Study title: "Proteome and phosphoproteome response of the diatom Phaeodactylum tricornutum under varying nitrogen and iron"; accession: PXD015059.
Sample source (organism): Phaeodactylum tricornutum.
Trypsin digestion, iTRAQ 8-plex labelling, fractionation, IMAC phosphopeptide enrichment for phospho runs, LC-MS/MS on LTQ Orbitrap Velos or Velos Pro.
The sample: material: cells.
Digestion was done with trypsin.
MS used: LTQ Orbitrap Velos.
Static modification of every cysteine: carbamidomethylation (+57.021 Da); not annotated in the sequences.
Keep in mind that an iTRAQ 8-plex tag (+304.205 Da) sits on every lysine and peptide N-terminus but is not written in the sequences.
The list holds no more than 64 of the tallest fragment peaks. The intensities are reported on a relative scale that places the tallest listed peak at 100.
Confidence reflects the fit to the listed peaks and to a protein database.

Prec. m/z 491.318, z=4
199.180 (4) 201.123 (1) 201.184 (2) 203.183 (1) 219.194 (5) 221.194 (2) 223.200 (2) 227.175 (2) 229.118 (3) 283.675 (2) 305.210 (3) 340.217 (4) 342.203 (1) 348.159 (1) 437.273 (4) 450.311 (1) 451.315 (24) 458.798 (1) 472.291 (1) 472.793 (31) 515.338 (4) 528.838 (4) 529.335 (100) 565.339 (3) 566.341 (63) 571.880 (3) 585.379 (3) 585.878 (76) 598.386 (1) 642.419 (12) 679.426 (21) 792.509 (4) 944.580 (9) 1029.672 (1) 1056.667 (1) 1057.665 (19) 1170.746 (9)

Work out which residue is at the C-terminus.
Lysine (K)

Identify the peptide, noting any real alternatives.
{"IREVAALLLIDK": "99%"}

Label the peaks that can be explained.
199.180 int LL-CO, 201.123 int EV-CO, 227.175 int LL, 229.118 int EV, 283.675 y2 2+, 305.210 tag ion, 340.217 y3 2+, 342.203 int LID, 437.273 b5 2+, 451.315 y1, 472.793 b6 2+, 529.335 b7 2+, 566.341 y2, 585.878 b8 2+, 642.419 b9 2+, 679.426 y3, 792.509 y4, 944.580 b6, 1029.672 a7, 1057.665 b7, 1170.746 b8

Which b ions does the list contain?
b5, b6, b7, b8 and b9.